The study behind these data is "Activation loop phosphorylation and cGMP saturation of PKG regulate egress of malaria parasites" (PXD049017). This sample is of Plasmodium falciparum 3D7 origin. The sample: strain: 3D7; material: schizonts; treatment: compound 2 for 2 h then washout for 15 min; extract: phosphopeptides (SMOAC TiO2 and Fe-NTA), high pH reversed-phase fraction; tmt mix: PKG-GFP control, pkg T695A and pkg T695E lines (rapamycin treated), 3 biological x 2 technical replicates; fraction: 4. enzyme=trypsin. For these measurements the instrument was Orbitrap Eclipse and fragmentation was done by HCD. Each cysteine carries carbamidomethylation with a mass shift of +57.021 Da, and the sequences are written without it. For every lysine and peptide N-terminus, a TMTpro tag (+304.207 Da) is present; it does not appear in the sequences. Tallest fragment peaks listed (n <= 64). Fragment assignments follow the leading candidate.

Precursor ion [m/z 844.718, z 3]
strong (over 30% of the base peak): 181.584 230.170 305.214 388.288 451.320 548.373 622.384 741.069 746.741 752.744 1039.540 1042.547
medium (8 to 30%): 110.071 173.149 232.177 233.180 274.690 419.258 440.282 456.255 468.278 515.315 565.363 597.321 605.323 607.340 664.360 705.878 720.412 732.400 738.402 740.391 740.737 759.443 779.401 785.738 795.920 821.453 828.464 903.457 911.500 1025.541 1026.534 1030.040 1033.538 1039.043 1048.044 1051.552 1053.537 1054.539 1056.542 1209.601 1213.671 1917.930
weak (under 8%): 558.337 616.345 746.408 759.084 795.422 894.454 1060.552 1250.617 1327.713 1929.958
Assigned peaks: [(451.320, "y1+ +K"), (565.363, "y2+ +N"), (622.384, "y3+ +G"), (759.443, "y4+ +H"), (468.278, "b1+ +Y"), (597.321, "b2+ +E"), (515.315, "b3++ +K"), (828.464, "y5-H3PO4+"), (1213.671, "b5-H3PO4+"), (607.340, "b5-H3PO4++"), (1327.713, "b6-H3PO4+"), (664.360, "b6-H3PO4++"), (440.282, "a1+"), (110.071, "Imm-H"), (305.214, "whole tag")]
Best candidate: YEKS[+79.9663]DNT[+79.9663]S[+79.9663]HGNK, firm
PTMs: phosphorylation on S4, phosphorylation on T7 and phosphorylation on S8 | Cleavages seen: 7 of 11 | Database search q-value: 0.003 | From protein: RNA-binding protein, putative (PF3D7_1004400, Q8IJZ3) | Organism: Plasmodium falciparum | Neutral mass: 2531.132 Da | Order taken from the database: S4-S8